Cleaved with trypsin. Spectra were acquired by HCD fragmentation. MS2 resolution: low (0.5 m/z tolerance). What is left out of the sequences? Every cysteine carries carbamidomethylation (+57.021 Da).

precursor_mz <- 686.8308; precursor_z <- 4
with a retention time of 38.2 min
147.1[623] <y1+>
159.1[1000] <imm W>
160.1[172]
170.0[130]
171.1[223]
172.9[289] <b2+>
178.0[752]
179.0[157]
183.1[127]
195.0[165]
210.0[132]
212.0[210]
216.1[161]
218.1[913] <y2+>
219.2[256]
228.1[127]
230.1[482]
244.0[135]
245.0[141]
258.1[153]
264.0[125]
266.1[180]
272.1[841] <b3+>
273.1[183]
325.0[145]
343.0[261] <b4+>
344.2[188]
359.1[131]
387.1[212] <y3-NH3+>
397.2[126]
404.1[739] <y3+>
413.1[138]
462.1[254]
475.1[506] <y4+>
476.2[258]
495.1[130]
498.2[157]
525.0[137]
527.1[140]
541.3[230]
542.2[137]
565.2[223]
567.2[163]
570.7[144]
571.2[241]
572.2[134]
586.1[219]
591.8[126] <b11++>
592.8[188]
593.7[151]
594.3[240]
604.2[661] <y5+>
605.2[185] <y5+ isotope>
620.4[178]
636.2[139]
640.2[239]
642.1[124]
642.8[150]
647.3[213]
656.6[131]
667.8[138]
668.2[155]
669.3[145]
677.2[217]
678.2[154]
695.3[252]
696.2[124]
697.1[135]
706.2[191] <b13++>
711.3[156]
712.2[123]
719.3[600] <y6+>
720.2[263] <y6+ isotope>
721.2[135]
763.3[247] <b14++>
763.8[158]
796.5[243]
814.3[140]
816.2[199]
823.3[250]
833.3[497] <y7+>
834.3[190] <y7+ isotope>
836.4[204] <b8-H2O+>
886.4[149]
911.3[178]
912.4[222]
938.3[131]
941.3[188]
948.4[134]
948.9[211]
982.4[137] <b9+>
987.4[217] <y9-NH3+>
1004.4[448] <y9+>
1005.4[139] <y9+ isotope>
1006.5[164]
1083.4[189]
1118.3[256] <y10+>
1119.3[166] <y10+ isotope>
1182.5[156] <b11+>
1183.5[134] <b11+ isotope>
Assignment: GDVAFVKHQTVTQNTNGNNDEAWAK [0.99]
Mods: none | Monoisotopic mass: 2743.2950 Da | Stretches of unproven order: G1-D2, F5-Q9, T10-V11, T12-Q13, G17-N18